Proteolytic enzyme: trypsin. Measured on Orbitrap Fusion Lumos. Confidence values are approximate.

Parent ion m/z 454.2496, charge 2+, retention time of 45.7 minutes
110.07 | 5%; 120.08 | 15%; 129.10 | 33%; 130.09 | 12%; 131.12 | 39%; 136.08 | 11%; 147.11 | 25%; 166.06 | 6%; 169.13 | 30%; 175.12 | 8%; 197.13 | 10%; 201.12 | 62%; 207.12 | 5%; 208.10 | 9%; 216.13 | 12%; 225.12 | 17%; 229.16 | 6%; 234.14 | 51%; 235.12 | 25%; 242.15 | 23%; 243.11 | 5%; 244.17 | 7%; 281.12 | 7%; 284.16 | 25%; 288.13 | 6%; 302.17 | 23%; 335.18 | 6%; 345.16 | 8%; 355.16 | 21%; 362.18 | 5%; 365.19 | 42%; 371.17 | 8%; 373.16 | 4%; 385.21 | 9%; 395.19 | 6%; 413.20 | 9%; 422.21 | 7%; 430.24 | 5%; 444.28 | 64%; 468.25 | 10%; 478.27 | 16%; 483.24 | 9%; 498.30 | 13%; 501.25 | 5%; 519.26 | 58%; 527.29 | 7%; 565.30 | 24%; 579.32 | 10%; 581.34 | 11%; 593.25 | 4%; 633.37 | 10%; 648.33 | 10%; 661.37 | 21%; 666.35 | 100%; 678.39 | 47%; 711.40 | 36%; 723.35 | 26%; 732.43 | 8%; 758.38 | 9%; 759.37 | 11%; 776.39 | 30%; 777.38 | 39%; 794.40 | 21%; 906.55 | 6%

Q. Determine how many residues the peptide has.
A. 8 amino acid residues.

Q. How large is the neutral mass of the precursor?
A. 906.485 Da, i.e. (m/z − 1.00728) × 2.

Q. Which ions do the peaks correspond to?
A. 147.11 -> y1 +K | 234.14 -> y2 +S | 365.19 -> y3 +M | 478.27 -> y4 +L | 565.30 -> y5 +S | 666.35 -> y6 +T | 794.40 -> y7 +Q | 242.15 -> b2 +LQ | 129.10 -> y1-H2O | 130.09 -> y1-NH3 | 216.13 -> y2-H2O | 776.39 -> y7-H2O | 777.38 -> y7-NH3 | 225.12 -> b2-NH3 | 413.20 -> b4-NH3 | 284.16 -> int TSL-H2O | 302.17 -> int TSL

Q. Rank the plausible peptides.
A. LQTSLMSK
How sure: 99%
Lower-ranked matches: -
Probable co-eluting peptide: GGAGFPSGMK (2+), giving 243.11 -> b4 | 335.18 -> y3 | 422.21 -> y4 | 519.26 -> y5 | 723.35 -> y7